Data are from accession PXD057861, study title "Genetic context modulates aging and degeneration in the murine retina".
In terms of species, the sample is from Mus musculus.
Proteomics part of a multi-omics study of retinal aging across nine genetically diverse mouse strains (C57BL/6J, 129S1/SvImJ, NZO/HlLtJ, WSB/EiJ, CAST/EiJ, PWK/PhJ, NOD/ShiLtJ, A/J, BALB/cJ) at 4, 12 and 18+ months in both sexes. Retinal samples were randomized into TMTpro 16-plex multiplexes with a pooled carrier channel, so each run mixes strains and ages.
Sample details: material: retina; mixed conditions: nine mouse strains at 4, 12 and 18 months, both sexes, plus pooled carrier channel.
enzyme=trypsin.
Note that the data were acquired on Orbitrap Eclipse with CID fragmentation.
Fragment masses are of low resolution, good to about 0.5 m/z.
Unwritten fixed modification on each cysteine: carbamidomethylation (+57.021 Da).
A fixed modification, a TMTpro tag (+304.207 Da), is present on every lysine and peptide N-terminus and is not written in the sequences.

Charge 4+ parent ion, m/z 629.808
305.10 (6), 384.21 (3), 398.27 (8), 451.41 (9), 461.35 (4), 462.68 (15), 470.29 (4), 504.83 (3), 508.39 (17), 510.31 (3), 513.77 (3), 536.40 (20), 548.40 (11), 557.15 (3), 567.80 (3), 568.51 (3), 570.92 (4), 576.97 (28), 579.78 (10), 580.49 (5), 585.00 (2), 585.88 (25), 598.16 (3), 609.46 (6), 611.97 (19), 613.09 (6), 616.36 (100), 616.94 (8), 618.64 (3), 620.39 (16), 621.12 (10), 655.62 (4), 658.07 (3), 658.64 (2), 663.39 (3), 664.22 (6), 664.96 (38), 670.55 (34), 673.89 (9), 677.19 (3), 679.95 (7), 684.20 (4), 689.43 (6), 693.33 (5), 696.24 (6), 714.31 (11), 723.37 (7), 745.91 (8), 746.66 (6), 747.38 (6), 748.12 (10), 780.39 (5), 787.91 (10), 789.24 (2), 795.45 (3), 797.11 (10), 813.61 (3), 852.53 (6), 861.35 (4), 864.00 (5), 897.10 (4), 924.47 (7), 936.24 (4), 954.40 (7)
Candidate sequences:
1) SCSGVEFSTSGSSNTDTGK | near certain
Modified residues: only the fixed ones
Elemental formula: C90[13C]14H168N24[15N]4O41S
Monoisotopic mass: 2515.1994 Da
Matched intensity: 37%
Cleavages seen: 9 of 18
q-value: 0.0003
Protein's organism: Mus musculus
Assigned peaks: y1 451.41, y2 508.39, y3 609.46, y9^2+ 585.88, y11^2+ 679.95, y12^2+ 723.37, y13^2+ 797.11, b4 696.24, b5 795.45, b6 924.47, b7^2+ 536.40, b8^2+ 579.78, b10^2+ 673.89, y9-H2O^2+ 576.97, y10-H2O^2+ 620.39, y13-H2O^2+ 787.91, b10-H2O^2+ 664.96